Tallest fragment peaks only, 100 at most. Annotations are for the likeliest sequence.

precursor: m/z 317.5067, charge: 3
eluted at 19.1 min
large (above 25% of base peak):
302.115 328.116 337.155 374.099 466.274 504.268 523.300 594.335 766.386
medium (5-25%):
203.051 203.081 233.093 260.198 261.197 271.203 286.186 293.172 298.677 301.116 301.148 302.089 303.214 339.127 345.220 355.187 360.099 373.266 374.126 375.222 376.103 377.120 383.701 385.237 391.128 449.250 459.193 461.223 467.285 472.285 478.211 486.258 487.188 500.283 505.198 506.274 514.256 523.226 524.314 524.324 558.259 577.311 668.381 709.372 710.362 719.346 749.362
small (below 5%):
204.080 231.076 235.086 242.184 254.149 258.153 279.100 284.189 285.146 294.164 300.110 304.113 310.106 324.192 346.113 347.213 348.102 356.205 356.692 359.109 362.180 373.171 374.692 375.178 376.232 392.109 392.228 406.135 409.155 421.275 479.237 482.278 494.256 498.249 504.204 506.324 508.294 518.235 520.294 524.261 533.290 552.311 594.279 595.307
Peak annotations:
* 286.19 = y2-NH3
* 301.12 = internal GDAG
* 303.21 = y2
* 355.19 = y6 2+
* 374.69 = y7-H2O 2+
* 375.18 = y7-NH3 2+
* 383.70 = y7 2+
* 449.25 = y3-NH3
* 466.27 = y3
* 506.27 = y4-NH3
* 523.30 = y4
* 577.31 = y5-NH3
* 594.34 = y5
* 709.37 = y6
* 749.36 = y7-NH3
* 766.39 = y7
Best candidate: AIGDAGYKR (very high)
Calculated mass: 949.4981 Da
Mass error: +0.1 ppm
Explained intensity: 35%
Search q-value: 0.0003
Observed mass: 949.498 Da
Order not fixed by the main ion series: A1-I2, K8-R9

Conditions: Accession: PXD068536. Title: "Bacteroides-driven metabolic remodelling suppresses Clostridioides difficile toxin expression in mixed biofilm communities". organism=Phocaeicola dorei CL02T00C15. The proteins had been digested by trypsin. Data acquired on timsTOF Pro.